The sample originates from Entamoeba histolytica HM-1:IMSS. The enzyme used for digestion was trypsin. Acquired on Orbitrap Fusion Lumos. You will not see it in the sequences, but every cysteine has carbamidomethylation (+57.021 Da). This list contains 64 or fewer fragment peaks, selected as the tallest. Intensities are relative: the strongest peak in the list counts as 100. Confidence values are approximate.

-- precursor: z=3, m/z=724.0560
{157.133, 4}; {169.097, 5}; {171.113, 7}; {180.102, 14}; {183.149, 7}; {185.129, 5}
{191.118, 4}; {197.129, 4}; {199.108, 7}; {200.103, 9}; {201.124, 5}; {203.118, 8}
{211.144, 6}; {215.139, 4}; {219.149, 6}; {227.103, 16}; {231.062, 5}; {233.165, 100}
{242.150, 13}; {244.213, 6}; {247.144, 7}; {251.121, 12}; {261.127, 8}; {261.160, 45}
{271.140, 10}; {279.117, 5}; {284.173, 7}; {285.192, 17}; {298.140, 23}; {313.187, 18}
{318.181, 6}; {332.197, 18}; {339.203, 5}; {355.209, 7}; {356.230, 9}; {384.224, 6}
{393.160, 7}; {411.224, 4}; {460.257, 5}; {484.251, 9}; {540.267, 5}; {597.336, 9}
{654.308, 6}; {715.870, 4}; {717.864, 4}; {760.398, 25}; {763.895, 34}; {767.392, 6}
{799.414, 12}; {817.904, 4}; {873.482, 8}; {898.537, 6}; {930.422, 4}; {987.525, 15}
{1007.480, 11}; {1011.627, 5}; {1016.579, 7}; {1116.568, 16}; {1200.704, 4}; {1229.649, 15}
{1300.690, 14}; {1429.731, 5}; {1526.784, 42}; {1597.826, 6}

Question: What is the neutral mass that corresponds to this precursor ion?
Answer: 2169.146 Da, where the mass equals 3 times (m/z − 1.00728).

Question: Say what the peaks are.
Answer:
  284.173 y2 +HK
  355.209 y3 +A
  484.251 y4 +E
  597.336 y5 +I
  760.398 y6 +Y
  873.482 y7 +I
  987.525 y8 +N
  1116.568 y9 +E
  1229.649 y10 +L
  1300.690 y11 +A
  1429.731 y12 +E
  1526.784 y13 +P
  763.895 y13++
  1597.826 y14 +A
  799.414 y14++
  261.160 b2 +FI
  332.197 b3 +A
  460.257 b5 +AG
  233.165 a2
  157.133 internal-IA-CO
  169.097 internal-AP
  171.113 internal-GI
  185.129 internal-IA
  199.108 internal-PE-CO
  200.103 internal-AAG
  227.103 internal-PE
  242.150 internal-AGI
  298.140 internal-APE
  313.187 internal-IAAG
  339.203 internal-GIAP
  411.224 internal-IAPE
  540.267 internal-PEALE
  654.308 internal-PEALEN

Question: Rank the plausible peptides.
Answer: {"FIAAGIAPEALENIYIEAHK": "99%"}

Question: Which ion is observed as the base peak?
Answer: For m/z 233.165, the assignment is a2: the first 2 residues (FI), charge 1+, minus CO.

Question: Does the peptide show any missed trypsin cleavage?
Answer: None.